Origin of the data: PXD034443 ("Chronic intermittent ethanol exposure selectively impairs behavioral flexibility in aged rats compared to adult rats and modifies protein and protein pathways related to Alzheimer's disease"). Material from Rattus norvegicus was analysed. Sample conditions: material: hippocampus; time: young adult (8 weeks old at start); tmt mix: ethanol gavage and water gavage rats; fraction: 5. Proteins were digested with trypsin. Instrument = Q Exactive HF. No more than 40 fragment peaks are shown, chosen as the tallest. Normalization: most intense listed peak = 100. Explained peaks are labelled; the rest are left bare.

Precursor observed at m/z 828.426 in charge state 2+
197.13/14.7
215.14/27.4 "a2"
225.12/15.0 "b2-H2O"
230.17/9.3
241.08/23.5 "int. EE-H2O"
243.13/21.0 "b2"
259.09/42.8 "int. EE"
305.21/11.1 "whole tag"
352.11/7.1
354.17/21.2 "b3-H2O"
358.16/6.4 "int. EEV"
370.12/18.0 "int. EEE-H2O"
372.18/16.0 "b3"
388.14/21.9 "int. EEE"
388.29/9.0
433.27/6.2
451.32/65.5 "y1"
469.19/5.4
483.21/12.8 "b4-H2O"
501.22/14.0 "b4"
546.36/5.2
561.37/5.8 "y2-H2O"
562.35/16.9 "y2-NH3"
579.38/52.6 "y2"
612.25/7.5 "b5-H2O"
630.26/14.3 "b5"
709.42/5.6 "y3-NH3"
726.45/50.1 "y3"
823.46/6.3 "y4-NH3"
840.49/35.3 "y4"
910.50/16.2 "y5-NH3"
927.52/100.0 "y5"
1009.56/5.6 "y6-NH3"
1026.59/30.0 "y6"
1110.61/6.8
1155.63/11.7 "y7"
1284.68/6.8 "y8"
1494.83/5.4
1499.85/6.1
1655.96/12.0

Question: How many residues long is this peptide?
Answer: The peptide is 11 residues long.

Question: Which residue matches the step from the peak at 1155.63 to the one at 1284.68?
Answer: The peaks are 129.05 apart, matching glutamate (E) with residue mass 129.04.

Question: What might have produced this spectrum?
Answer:
- ELEEEVSNFQK(+304.21)	99%